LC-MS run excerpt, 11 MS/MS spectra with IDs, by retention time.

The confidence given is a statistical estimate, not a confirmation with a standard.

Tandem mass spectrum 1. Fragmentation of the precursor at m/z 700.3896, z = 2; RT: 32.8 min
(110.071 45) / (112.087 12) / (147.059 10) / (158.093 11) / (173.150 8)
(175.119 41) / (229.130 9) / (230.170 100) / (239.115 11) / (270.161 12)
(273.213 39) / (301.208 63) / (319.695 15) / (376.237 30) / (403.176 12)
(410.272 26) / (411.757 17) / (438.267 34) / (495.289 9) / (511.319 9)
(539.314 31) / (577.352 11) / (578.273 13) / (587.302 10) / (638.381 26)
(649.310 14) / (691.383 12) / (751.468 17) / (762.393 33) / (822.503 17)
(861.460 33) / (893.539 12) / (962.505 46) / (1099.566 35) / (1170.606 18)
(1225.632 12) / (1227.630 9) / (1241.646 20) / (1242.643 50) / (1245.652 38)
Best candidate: [+229.1629]-AHTVLAASC[+71.0371]AR, probability 0.90
Fragment matches: 230.17 whole tag, 301.21 b1, 962.51 y9, 110.07 immonium H, 175.12 y1, 273.21 a1, 1099.57 y10, 438.27 b2, 762.39 y7, 861.46 y8, 539.31 b3, 376.24 b5^2, 638.38 b4, 410.27 a2, 822.50 b6, 411.76 b6^2, 751.47 b5, 649.31 y6, 578.27 y5, 403.18 y3-17, 691.38 precursor-18^2, 112.09 immonium R-17, 893.54 b7, 239.12 internal HT, 158.09 y1-17, 229.13 y2-17, 511.32 a3

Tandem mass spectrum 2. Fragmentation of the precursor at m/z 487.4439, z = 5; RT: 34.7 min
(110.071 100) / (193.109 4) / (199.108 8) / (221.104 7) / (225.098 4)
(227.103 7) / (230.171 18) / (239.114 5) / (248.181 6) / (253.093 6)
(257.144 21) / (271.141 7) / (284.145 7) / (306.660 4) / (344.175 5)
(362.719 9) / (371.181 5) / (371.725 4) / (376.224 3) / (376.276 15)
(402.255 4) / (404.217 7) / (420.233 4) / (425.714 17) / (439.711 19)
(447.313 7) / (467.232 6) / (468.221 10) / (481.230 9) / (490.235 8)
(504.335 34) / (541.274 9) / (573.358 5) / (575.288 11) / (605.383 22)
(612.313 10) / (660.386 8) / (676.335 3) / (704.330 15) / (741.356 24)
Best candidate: [+229.1629]-C[+71.0371]HAEHTPEEEIDHTGAK[+229.1629], probability 0.90
Fragment matches: 110.07 immonium H, 504.34 y3, 741.36 b4, 605.38 y4, 439.71 b5^2, 230.17 whole tag, 376.28 y1, 612.31 b3, 362.72 y5-18^2, 541.27 b2, 481.23 b6-18^2, 490.24 b6^2, 199.11 internal TP, 447.31 y2, 271.14 b2^2, 404.22 b1, 221.10 internal HT-18, 227.10 internal PE, 253.09 internal DH, 371.18 b4^2, 239.11 internal HT, 420.23 y6-18^2, 371.73 y5^2, 225.10 internal DH-28, 306.66 b3^2, 376.22 a1

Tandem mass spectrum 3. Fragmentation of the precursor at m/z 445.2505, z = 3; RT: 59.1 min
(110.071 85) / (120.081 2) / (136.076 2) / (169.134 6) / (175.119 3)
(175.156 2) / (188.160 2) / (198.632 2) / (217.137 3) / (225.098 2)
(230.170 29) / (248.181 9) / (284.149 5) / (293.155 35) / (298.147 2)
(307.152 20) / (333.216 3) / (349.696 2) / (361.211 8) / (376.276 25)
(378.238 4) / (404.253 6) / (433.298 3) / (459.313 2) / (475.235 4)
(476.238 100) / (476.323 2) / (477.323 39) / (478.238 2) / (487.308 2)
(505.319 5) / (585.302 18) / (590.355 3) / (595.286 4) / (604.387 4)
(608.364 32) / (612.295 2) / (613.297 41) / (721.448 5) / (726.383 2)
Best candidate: [+229.1629]-MDHLMTK[+229.1629], probability 0.99
Error: -0.2 ppm | Bond coverage: 6 of 6 | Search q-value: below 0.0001
Fragment matches: 476.24 b2, 110.07 immonium H, 613.30 b3, 477.32 y2, 608.36 y3, 230.17 whole tag, 376.28 y1, 307.15 b3^2, 585.30 a3, 361.21 b1, 721.45 y4, 595.29 b3-18, 333.22 a1, 590.36 y3-18, 726.38 b4, 459.31 y2-18, 298.15 b3-18^2

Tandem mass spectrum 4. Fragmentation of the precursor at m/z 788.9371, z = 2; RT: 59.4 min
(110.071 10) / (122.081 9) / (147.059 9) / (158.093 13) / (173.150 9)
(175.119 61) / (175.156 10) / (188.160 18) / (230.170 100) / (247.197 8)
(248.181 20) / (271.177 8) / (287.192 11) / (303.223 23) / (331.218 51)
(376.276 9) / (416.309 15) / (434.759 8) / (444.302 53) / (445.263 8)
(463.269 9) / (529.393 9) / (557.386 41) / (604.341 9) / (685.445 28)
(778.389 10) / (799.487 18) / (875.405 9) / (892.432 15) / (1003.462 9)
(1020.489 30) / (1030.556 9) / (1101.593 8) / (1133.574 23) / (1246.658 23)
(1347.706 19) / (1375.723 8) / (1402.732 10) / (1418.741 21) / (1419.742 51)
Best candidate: [+229.1629]-TLIQNC[+71.0371]GASTIR, probability 0.90
Fragment matches: 230.17 whole tag, 175.12 y1, 444.30 b2, 331.22 b1, 557.39 b3, 1020.49 y9, 685.45 b4, 1133.57 y10, 1246.66 y11, 303.22 a1, 799.49 b5, 892.43 y8, 416.31 a2, 158.09 y1-17, 778.39 y7, 1030.56 b7, 1003.46 y9-17, 604.34 y6, 529.39 a3, 875.41 y8-17, 271.18 y2-17, 1101.59 b8

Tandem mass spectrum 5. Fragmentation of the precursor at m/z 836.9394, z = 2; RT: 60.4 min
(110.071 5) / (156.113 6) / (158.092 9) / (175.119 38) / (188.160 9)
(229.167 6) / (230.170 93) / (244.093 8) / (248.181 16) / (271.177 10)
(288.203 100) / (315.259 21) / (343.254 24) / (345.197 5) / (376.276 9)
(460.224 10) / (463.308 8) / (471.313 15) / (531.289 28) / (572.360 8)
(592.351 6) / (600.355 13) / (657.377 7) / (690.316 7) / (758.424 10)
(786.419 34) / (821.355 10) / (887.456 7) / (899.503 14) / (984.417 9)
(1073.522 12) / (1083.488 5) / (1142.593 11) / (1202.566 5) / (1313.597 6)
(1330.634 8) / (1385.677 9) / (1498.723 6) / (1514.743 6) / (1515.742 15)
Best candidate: [+229.1629]-IQEGEIQDQDLR, probability 0.99
Error: +0.7 ppm | Bond coverage: 9 of 11 | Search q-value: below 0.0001
Fragment matches: 288.20 y2, 230.17 whole tag, 175.12 y1, 786.42 b5, 531.29 y4, 343.25 b1, 315.26 a1, 471.31 b2, 899.50 b6, 600.36 b3, 1073.52 y9, 1142.59 b8, 271.18 y2-17, 758.42 a5, 158.09 y1-17, 1385.68 b10, 244.09 internal QD, 1330.63 y11, 572.36 a3, 657.38 b4, 887.46 y7, 1313.60 y11-17, 1202.57 y10

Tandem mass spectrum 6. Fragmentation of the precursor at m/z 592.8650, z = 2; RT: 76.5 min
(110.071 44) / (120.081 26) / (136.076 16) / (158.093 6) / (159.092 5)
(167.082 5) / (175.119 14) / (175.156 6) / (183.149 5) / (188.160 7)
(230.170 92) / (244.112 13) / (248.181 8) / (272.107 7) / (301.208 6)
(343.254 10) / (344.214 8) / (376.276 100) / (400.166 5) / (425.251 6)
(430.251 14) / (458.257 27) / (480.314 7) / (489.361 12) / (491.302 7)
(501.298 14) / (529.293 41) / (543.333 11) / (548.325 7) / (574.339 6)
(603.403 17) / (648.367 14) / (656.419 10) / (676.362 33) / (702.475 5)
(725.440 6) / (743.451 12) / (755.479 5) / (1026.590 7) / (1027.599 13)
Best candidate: [+229.1629]-AEILSPLGR, probability 0.90
Error: +2.3 ppm | Bond coverage: 6 of 8 | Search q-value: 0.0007
Fragment matches: 230.17 whole tag, 430.25 b2, 175.12 y1, 743.45 b5, 543.33 b3, 656.42 b4, 425.25 y4-17, 725.44 b5-18, 158.09 y1-17, 301.21 b1, 755.48 y7

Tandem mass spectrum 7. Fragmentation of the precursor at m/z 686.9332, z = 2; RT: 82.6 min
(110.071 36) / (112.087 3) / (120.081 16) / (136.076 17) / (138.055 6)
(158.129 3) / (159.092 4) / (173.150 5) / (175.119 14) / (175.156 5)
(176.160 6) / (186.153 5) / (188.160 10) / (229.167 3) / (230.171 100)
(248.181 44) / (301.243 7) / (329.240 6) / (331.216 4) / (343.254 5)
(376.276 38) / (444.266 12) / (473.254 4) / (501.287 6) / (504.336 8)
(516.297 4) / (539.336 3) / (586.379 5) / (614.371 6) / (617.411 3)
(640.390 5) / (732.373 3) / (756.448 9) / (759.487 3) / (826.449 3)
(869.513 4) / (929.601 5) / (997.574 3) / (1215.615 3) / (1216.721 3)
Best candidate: [+229.1629]-VDGLAALQK[+229.1629], probability 0.99
Error: +2.0 ppm | Bond coverage: 7 of 8 | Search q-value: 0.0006
Fragment matches: 230.17 whole tag, 376.28 y1, 444.27 b2, 756.45 b6, 504.34 y2, 301.24 a1, 329.24 b1, 614.37 b4, 501.29 b3, 586.38 a4, 929.60 y7, 759.49 y5, 997.57 b8, 617.41 y3

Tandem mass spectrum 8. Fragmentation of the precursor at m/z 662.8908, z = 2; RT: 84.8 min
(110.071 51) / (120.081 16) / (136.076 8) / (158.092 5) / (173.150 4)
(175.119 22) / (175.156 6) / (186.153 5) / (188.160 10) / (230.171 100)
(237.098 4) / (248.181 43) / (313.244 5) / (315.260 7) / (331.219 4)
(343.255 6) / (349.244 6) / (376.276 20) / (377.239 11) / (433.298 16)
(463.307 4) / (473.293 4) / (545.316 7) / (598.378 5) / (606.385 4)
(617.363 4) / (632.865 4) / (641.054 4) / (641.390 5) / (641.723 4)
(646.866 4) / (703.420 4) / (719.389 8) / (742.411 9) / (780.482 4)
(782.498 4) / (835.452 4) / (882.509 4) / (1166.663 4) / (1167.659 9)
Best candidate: [+229.1629]-FINDMVK[+229.1629], probability 0.95
Error: +3.3 ppm | Bond coverage: 4 of 6 | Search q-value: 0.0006
Fragment matches: 230.17 whole tag, 376.28 y1, 120.08 immonium F, 377.24 b1, 719.39 b4, 349.24 a1, 606.39 y3, 835.45 y5

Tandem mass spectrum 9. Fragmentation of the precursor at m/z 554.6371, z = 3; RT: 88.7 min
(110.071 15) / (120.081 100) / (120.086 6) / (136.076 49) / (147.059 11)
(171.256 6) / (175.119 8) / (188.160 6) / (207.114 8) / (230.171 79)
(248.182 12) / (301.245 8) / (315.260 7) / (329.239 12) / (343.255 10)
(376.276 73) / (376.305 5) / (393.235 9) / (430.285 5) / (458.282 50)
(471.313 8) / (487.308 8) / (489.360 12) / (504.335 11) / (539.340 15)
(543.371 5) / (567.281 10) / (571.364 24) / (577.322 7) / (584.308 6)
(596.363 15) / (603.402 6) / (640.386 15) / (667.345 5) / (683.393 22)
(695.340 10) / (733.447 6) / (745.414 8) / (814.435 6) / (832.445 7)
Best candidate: [+229.1629]-VELC[+71.0371]SFSGYK[+229.1629], probability 0.90
Fragment matches: 120.08 immonium F, 230.17 whole tag, 376.28 y1, 458.28 b2, 136.08 immonium Y, 571.36 b3, 683.39 y4, 539.34 y2, 596.36 y3, 329.24 b1, 745.41 b4, 301.25 a1, 832.45 b5, 814.44 b5-18, 543.37 a3, 430.29 a2

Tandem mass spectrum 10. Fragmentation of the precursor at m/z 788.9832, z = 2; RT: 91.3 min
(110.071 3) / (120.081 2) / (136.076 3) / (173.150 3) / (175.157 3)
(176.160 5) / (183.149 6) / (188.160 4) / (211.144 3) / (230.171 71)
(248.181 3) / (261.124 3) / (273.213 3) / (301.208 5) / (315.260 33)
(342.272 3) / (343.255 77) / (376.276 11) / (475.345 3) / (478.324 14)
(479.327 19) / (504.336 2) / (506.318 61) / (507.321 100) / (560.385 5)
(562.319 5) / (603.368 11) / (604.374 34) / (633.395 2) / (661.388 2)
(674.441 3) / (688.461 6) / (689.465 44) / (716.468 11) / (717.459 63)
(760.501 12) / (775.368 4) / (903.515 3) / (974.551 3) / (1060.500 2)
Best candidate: [+229.1629]-AFNVELAQVK[+229.1629], probability 0.90
Error: +8.1 ppm | Bond coverage: 7 of 9 | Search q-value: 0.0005
Fragment matches: 230.17 whole tag, 376.28 y1, 562.32 b3, 301.21 b1, 903.52 b6, 674.44 y4, 273.21 a1, 974.55 b7, 475.35 y2, 661.39 b4, 633.40 a4, 120.08 immonium F

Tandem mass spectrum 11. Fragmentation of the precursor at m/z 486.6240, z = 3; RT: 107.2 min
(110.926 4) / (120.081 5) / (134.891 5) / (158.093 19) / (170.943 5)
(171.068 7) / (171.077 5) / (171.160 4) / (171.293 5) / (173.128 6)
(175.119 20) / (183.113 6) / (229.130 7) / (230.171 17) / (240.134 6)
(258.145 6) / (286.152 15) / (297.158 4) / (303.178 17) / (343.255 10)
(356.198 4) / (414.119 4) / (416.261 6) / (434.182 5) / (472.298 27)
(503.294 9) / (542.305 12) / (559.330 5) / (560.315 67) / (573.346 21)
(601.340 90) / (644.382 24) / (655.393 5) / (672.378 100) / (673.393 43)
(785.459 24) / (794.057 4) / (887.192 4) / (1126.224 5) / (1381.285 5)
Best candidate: [+229.1629]-LEEAILGSIGAR, probability 0.99
Error: +3.4 ppm | Bond coverage: 10 of 11 | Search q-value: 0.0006
Fragment matches: 672.38 b4, 601.34 b3, 560.32 y6, 673.39 y7, 472.30 b2, 785.46 b5, 644.38 a4, 573.35 a3, 175.12 y1, 158.09 y1-17, 230.17 whole tag, 303.18 y3, 286.15 y3-17, 542.31 y6-18, 343.26 b1, 503.29 y5, 229.13 y2-17, 416.26 y4, 258.15 internal LGS, 240.13 internal LGS-18, 655.39 y7-18

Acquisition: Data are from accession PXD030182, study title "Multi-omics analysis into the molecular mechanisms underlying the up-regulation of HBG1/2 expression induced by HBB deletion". The sample under study is from Homo sapiens. Conditions of this sample: strain: HUDEP2; material: cells; mixed conditions: wild type and HBB knockout. The proteins underwent trypsin digestion. How were the spectra acquired? On LTQ Orbitrap, using HCD.